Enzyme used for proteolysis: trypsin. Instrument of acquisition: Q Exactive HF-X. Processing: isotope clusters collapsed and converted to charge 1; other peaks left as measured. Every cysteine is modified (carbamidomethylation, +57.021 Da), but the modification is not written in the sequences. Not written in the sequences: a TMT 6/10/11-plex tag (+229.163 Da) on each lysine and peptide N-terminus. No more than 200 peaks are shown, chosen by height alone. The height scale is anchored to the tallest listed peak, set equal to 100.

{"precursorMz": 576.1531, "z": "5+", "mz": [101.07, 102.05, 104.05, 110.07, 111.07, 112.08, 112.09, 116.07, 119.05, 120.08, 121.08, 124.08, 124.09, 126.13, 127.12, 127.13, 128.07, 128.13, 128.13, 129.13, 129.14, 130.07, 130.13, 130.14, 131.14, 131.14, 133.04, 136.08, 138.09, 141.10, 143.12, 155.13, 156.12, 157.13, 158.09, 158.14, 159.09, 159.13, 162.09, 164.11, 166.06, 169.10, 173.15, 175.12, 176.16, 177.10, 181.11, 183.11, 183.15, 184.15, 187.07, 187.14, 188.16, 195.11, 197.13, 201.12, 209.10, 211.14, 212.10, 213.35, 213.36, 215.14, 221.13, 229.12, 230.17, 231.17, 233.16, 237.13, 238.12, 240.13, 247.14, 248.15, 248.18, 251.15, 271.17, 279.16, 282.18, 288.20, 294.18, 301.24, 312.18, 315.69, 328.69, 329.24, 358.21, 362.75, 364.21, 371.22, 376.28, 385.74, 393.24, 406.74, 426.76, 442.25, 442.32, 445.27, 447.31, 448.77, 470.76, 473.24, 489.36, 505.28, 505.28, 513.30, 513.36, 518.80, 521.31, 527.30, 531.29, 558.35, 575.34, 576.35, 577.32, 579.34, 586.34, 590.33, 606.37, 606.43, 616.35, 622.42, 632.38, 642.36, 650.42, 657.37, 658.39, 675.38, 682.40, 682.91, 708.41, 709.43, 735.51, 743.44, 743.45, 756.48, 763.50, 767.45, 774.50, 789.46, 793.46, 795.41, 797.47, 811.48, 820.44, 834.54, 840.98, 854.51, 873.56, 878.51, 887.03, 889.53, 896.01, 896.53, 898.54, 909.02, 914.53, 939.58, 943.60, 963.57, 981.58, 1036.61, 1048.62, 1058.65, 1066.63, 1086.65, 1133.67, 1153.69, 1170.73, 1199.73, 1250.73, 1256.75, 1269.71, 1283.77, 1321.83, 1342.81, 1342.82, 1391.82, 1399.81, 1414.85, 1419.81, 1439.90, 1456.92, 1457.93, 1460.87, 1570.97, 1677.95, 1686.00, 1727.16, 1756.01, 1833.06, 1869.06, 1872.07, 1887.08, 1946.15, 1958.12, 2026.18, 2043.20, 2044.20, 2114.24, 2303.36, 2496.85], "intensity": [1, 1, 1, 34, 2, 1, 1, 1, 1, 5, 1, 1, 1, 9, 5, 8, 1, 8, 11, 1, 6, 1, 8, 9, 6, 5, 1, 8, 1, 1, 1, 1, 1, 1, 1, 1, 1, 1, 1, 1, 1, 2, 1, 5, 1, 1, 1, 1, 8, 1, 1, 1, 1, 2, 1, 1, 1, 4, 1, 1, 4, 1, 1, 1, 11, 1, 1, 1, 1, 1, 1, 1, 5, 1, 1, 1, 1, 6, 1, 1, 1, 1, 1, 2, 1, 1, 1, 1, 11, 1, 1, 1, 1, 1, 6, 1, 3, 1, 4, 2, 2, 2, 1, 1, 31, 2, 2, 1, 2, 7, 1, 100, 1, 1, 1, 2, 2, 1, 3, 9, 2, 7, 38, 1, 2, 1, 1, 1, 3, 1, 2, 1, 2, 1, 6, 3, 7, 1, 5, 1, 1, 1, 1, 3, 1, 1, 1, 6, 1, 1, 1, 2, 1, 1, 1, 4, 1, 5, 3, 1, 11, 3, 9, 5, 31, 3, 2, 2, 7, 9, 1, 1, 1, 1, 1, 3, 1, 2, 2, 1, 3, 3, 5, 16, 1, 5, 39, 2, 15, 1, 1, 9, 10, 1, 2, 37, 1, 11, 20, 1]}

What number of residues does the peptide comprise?
A total of 19 residues.

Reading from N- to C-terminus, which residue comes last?
R, arginine.

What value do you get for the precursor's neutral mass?
2875.729 Da, where the mass equals 5 times (m/z − 1.00728).

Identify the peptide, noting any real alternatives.
VLAHLAPLFDNPKLDKELR - very strong

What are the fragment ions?
imm E 102.05
imm H 110.07
imm H iso1 111.07
imm R-NH3 112.09
imm F 120.08
imm F iso1 121.08
reporter 126.13
reporter 127.12
reporter 127.13
reporter 128.13
reporter 128.13
reporter 129.13
reporter 129.14
reporter 130.13
reporter 130.14
reporter 131.14
reporter 131.14
internal AP-CO 141.10
y1-NH3 158.09
internal AP 169.10
y1 175.12
internal AH-CO 181.11
internal PL-CO 183.15
internal PL-CO iso1 184.15
internal LD-CO 201.12
internal AH 209.10
internal PL 211.14
internal NP 212.10
internal LD 229.12
intact tag 230.17
intact tag iso1 231.17
internal HL 251.15
internal LAP 282.18
y2 288.20
a1 301.24
b1 329.24
internal PLF 358.21
b2 442.32
y5++ 445.27
internal PLFD 473.24
b3 513.36
a4 622.42
b4 650.42
a5 735.51
b5 763.50
y4 774.50
b6 834.54
y5 889.53
y14-H2O++ 1048.62
b18-H2O++ 1342.82
y8-NH3 1439.90
y8 1456.92
y8 iso1 1457.93
y9 1570.97
y10 1686.00
y11 1833.06
y12 1946.15
y13-NH3 2026.18
y13 2043.20
y13 iso1 2044.20
y14 2114.24

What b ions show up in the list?
b1, b2, b3, b4, b5 and b6.

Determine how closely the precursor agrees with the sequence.
Taking 576.1524 as the calculated m/z, the error equals +1.2 ppm.

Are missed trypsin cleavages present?
2: after K13 and K16.

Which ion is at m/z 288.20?
The peak at m/z 288.20 belongs to y2, i.e. the last 2 residues (LR), charge 1+.